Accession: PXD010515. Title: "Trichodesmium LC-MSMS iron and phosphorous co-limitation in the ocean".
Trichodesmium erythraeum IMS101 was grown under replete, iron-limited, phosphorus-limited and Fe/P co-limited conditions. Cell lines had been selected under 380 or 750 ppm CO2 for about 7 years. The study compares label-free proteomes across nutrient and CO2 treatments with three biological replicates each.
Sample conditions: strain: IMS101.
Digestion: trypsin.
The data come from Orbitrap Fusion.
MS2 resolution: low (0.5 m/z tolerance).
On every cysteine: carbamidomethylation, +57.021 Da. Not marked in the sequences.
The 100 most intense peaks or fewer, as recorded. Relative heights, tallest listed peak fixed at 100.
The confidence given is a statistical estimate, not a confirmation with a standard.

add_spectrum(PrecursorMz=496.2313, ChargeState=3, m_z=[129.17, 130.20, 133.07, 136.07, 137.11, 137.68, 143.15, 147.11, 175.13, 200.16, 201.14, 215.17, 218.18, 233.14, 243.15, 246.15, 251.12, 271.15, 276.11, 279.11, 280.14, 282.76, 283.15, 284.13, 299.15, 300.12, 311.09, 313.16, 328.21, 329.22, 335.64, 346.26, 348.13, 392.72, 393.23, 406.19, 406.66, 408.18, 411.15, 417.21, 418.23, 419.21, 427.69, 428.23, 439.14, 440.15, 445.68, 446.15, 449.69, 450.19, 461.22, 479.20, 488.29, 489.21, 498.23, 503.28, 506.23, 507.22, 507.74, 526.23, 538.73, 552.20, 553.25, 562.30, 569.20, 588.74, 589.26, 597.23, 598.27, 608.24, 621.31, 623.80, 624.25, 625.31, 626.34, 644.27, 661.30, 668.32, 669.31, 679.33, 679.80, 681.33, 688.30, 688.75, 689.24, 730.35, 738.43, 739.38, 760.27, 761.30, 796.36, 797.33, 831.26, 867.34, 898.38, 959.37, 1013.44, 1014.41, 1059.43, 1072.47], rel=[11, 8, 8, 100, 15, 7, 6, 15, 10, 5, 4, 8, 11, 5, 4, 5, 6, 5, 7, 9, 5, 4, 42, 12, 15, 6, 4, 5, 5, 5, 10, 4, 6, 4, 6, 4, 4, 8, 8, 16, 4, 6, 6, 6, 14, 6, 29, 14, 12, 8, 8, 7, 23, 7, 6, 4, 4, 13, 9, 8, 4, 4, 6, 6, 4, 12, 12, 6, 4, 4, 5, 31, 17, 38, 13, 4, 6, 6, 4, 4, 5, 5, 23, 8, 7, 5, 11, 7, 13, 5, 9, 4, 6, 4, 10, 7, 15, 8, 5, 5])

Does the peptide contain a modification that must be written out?
No modification to report.

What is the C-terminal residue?
Lysine, K.

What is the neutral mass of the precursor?
1485.672 Da; that is (m/z − 1.00728) times 3.

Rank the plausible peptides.
FYYDCLHAAQAK, 99%

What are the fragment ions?
129.17 is y1-18 | 136.07 is imm Y | 147.11 is y1 | 218.18 is y2 | 283.15 is a2 | 311.09 is b2 | 313.16 is y6(2+) | 328.21 is y3-18 | 329.22 is y3-17 | 346.26 is y3 | 417.21 is y4 | 418.23 is y4 M+1 | 446.15 is a3 | 449.69 is y8(2+) | 488.29 is y5 | 489.21 is y5 M+1 | 507.22 is y9(2+) | 588.74 is y10(2+) | 589.26 is b4 | 625.31 is y6 | 626.34 is y6 M+1 | 738.43 is y7 | 898.38 is y8 | 1013.44 is y9 | 1014.41 is y9 M+1

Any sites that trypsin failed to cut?
It has none.

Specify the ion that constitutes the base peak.
mz=136.07; ion=imm Y; description=the immonium ion of tyrosine

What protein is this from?
Flavin reductase-like, FMN-binding (Tery_0770, Q117X8), residues 200 to 211.

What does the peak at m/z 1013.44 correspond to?
The peak at m/z 1013.44 belongs to y9, i.e. the last 9 residues (DCLHAAQAK), charge 1+.